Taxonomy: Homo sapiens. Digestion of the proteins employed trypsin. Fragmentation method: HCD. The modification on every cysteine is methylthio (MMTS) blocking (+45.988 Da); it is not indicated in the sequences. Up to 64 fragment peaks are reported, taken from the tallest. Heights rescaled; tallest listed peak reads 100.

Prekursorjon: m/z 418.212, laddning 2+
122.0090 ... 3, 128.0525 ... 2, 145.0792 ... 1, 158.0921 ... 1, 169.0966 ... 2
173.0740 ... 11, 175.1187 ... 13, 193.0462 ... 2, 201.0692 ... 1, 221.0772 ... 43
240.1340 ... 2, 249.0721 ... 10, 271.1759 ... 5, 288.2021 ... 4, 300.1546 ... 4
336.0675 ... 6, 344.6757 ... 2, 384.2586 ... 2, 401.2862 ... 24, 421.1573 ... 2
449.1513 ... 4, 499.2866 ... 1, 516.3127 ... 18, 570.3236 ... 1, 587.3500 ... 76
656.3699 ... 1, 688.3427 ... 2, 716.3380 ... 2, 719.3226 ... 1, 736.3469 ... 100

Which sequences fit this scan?
VCADLIR
Conf.: 99%
Lower-ranked matches: none found

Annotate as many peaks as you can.
mz,ion
175.1187,y1+
288.2021,y2+
401.2862,y3+
516.3127,y4+
587.3500,y5+
736.3469,y6+
249.0721,b2+
158.0921,y1-NH3+
271.1759,y2-NH3+
384.2586,y3-NH3+
499.2866,y4-NH3+
570.3236,y5-NH3+
719.3226,y6-NH3+
221.0772,a2+
300.1546,int(ADL)
336.0675,int(CAD)
449.1513,int(CADL)

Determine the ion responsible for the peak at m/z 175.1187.
Identity of m/z 175.1187: y1+ - the last residue (R), charge 1+.

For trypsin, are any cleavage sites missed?
Count: 0.